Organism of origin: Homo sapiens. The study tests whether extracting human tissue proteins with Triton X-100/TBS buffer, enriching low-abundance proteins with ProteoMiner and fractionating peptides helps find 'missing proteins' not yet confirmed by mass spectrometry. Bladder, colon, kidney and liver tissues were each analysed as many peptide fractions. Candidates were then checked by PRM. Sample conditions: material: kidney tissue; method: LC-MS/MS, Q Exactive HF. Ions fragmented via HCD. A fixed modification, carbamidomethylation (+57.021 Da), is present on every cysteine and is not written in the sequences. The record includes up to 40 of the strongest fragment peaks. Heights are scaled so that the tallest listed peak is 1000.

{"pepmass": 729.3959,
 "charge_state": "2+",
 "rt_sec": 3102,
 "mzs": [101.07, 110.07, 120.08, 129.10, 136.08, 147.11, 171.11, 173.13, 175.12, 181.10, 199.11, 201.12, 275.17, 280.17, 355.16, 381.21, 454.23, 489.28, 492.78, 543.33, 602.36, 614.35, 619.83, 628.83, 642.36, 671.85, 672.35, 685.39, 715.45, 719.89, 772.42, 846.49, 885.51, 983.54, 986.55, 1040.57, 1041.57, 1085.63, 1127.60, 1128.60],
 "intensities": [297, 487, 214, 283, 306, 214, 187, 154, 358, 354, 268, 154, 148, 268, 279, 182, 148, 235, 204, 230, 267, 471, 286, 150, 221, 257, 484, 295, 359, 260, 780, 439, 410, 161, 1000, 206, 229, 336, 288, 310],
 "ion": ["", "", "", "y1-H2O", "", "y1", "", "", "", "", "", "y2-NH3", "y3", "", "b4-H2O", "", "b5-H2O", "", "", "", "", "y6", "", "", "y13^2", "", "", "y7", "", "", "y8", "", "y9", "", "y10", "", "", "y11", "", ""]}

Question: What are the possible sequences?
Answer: SSPTVTLSAPLEGAK
Est. probability: 99%
Other possibilities: none

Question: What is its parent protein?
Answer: E3 ubiquitin-protein ligase NEDD4-like (NEDD4L, Q96PU5), residues 448 to 462.

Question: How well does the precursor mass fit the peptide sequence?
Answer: Calculation gives m/z 729.3959, hence an error of -0.1 ppm.